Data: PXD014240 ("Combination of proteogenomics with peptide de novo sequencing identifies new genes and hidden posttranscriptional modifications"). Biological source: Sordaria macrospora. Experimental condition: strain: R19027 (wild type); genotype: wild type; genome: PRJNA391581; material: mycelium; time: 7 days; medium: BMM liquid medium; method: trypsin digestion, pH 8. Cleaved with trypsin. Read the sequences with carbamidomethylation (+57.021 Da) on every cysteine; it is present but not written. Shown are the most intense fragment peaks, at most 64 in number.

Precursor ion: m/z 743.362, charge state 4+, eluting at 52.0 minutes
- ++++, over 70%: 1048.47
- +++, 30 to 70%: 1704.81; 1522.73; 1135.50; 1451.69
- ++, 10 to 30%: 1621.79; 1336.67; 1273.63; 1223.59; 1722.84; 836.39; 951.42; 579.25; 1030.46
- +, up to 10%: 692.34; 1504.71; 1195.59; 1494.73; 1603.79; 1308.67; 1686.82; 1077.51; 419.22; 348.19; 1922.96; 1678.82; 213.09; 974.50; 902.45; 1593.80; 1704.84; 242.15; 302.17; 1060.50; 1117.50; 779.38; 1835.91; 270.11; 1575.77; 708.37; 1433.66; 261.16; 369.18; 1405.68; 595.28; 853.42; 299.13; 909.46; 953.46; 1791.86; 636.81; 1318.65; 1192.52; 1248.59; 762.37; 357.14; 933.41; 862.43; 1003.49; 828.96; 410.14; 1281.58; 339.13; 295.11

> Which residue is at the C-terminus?
Residue: lysine (K).

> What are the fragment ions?
y3 +GGK 261.16, y4 +S 348.19, y5 +A 419.22, y6 +C 579.25, y7 +L 692.34, y8 +S 779.38, y9 +G 836.39, y10 +D 951.42, y11 +P 1048.47, y12 +S 1135.50, y13 +I 1248.59, b2 +LQ 242.15, b5 +TDH 595.28, b6 +I 708.37, b8 +GH 902.45, b9 +T 1003.49, b12 +GYI 1336.67, b13 +N(deam) 1451.69, b14 +A 1522.73, b15 +V 1621.79, b16 +T 1722.84, b17 +I 1835.91, b18 +S 1922.96, y10-H2O 933.41, y11-H2O 1030.46, y12-H2O 1117.50, b12-H2O 1318.65, b14-H2O 1504.71, b15-H2O 1603.79, b16-H2O 1704.84, b16-NH3 2+ 853.42, b17-H2O 2+ 909.46, a12 1308.67, a14 1494.73, a15 1593.80, int. PD 213.09, int. PDG 270.11, int. TIS 302.17, int. SPDG 357.14

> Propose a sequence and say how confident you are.
LQTDHIGHTGYIN(deam)AVTISPDGSLCASGGK
Probability correct: 0.99

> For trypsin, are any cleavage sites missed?
Zero missed sites.

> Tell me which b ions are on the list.
b2, b5, b6, b8, b9, b12, b13, b14, b15, b16, b17 and b18.

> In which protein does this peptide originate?
Guanine nucleotide-binding protein subunit beta-like protein (SMACR_07639, A0A8S9A073), residues 184 to 212.

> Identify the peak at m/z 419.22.
The peak at m/z 419.22 is assigned to y5, which represents the last 5 residues (ASGGK), charge 1+.